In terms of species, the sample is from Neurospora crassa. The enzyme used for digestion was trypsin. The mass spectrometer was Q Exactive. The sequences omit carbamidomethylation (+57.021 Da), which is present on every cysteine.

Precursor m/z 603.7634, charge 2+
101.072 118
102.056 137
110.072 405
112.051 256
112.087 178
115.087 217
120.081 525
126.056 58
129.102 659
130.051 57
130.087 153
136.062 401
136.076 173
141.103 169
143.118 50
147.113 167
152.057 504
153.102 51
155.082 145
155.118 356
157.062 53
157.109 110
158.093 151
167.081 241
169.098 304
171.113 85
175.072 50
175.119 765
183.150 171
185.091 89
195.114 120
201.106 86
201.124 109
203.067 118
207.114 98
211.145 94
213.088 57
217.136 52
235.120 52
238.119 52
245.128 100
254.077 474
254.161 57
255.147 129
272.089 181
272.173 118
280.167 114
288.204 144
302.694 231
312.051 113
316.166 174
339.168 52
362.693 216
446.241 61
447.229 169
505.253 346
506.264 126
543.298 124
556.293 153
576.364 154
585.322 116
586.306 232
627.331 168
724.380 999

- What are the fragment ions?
  immonium R-NH3 = 112.087, immonium F = 120.081, y1-H2O = 157.109, y1-NH3 = 158.093, a2 = 175.072, y1 = 175.119, b2 = 203.067, y2-NH3 = 245.128, b3-H3PO4 = 272.089, int(PAF) = 316.166, y6^2+ = 362.693, y4 = 556.293, y5 = 627.331, y6 = 724.380

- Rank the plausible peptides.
  DSS(ph)IPAFFSR (prob. 0.90); DS(ph)SIPAFFSR (prob. 0.05)
The fragments leave the site open.

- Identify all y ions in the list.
  y1, y4, y5 and y6.

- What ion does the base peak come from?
  Assignment for m/z 724.380: y6, i.e. the last 6 residues (PAFFSR), charge 1+.